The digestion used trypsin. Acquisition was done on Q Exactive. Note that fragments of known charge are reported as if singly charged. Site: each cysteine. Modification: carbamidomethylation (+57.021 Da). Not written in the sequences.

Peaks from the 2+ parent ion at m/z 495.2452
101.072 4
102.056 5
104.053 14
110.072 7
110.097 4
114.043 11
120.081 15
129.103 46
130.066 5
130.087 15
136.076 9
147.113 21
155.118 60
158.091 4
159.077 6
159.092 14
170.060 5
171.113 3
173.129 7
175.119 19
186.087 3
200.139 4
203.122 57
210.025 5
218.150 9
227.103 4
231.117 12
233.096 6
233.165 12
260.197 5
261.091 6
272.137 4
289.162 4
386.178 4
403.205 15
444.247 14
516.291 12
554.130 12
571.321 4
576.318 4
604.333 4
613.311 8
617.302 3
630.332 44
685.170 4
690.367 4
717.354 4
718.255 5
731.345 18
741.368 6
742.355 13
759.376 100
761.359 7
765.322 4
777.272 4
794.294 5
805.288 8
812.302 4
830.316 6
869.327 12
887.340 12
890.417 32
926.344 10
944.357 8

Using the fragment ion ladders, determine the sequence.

Since the precursor at m/z 495.2452 has charge 2+, its neutral mass is 988.476 Da.

y series from the C-terminal end, starting value H2O + H+ (19.018):
y1 175.119: +156.101 = R
y2 289.162: +114.043 = N
y3 403.205: +114.043 = N
y4 516.291: +113.086 = L/I
y5 630.332: +114.041 = N
y6 759.376: +129.044 = E
y7 890.417: +131.041 = M
From the last y ion to the whole peptide (MH+): 99.07 = V

Peptide matched to the spectrum: VMENLNNR, computed mass 988.476 Da. Telling L from I takes more than these masses.

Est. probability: 99%
Fragment ions: 175.12 (y1+ +R), 289.16 (y2+ +N), 403.21 (y3+ +N), 516.29 (y4+ +L), 630.33 (y5+ +N), 759.38 (y6+ +E), 890.42 (y7+ +M), 231.12 (b2+ +VM), 158.09 (y1-NH3+), 272.14 (y2-NH3+), 386.18 (y3-NH3+), 613.31 (y5-NH3+), 741.37 (y6-H2O+), 742.36 (y6-NH3+), 203.12 (a2+), 233.10 (internal-ME-CO), 261.09 (internal-ME), 102.06 (imm. E), 104.05 (imm. M)